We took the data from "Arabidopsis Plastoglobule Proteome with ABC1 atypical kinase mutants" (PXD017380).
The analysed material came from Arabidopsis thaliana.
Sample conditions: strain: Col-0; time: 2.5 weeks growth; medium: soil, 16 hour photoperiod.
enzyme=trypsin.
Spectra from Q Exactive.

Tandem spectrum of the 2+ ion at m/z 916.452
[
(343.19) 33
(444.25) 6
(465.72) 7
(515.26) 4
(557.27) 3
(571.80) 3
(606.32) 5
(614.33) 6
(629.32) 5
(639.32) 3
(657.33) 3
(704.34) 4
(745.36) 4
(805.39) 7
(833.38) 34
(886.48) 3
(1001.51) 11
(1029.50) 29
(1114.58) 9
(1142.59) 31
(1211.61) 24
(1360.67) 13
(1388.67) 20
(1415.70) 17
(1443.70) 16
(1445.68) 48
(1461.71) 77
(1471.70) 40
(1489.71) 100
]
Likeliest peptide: GIDRDFEPVLS[Formyl]MTPLN, likely; alternatively GIDRDFEPVLSMT[Formyl]PLN, unlikely
Positional isomers that this scan does not fully resolve.
Protein's organism: Arabidopsis thaliana; Precursor neutral mass: 1830.889 Da
Labelled peaks (first sequence): y4 444.25, b8++ 465.72, b9++ 515.26, b5 557.27, b10++ 571.80, b11++ 629.32, int. PVLS[Formyl]MT 657.33, b6 704.34, b13++ 745.36, a7 805.39, b7 833.38, a9 1001.51, b9 1029.50, b10 1142.59, a12 1360.67, b12 1388.67, a13 1461.71, b13-H2O 1471.70, b13 1489.71